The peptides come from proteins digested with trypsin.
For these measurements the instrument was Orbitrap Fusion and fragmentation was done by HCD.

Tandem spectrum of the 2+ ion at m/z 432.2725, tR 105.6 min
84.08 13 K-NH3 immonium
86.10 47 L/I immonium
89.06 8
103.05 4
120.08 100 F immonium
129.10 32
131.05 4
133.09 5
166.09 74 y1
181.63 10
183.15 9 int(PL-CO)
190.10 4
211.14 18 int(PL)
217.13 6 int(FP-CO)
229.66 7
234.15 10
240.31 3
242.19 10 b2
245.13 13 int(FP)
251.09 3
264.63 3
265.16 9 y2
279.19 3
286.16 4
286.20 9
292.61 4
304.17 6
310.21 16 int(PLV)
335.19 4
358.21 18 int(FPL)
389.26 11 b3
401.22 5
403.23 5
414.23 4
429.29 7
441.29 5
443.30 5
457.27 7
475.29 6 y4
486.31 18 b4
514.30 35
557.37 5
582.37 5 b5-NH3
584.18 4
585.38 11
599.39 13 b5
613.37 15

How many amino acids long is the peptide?
Number of residues: 7.

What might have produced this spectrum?
#1 IKFPLVF (0.90)

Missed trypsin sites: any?
1 (after K2).

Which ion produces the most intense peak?
m/z 120.08 is F immonium: the immonium ion of phenylalanine.